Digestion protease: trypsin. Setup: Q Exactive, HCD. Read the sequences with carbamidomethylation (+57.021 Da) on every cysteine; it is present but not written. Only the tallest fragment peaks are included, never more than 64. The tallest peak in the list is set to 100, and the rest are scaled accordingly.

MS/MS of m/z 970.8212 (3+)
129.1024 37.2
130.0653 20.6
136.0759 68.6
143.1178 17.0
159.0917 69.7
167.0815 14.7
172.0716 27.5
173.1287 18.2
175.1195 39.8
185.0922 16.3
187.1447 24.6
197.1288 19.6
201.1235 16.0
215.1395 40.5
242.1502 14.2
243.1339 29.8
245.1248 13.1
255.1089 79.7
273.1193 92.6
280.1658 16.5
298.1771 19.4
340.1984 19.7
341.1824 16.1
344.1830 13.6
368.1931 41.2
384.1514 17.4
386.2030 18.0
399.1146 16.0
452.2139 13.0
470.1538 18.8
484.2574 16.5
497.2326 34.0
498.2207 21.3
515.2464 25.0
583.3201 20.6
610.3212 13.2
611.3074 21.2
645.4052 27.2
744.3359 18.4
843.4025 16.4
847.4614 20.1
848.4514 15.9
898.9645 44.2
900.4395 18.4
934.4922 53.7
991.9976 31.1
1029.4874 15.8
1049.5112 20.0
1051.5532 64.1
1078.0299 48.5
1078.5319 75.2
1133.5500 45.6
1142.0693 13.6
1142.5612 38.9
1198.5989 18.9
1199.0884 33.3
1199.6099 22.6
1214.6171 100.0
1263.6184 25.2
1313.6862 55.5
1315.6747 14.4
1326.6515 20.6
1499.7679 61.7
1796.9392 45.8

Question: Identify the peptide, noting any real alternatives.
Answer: GNTIEIQGDDAPSLWVYGFSDRVGSVK (99%)

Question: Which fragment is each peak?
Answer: y1-18 (129.10), Y immonium (136.08), W immonium (159.09), internal-PS-18 (167.08), b2 (172.07), internal-SL-28 (173.13), internal-PS (185.09), internal-TI-28 (187.14), internal-TI-18 (197.13), internal-SL (201.12), internal-TI (215.14), internal-IQ (242.15), internal-IE (243.13), a3 (245.12), b3-18 (255.11), b3 (273.12), internal-PSL-18 (280.17), internal-PSL (298.18), internal-TIE (344.18), b4-18 (368.19), b4 (386.20), internal-PSLW (484.26), b5-18 (497.23), b5-17 (498.22), b5 (515.25), internal-PSLWV (583.32), b6-18 (610.32), b6-17 (611.31), y6 (645.41), y8 (847.46), y16^2+ (898.96), y17^2+ (934.49), y18^2+ (992.00), y19^2+ (1049.51), y10 (1051.55), y20^2+ (1078.03), y20^2+ 13C (1078.53), y21-17^2+ (1133.55), y21^2+ (1142.07), y22^2+ (1198.60), y11 (1214.62), y12 (1313.69), y13 (1499.77), y16 (1796.94)

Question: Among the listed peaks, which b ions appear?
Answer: b2, b3, b4 and b5.

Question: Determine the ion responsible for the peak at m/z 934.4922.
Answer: The ion y17^2+ gives the peak at m/z 934.4922; it corresponds to the last 17 residues (APSLWVYGFSDRVGSVK), charge 2+.

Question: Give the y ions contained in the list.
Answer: y6, y8, y10, y11, y12, y13, y16, y17, y18, y19, y20, y21 and y22.

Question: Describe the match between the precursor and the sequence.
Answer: Calc. m/z 970.8138, error +7.6 ppm.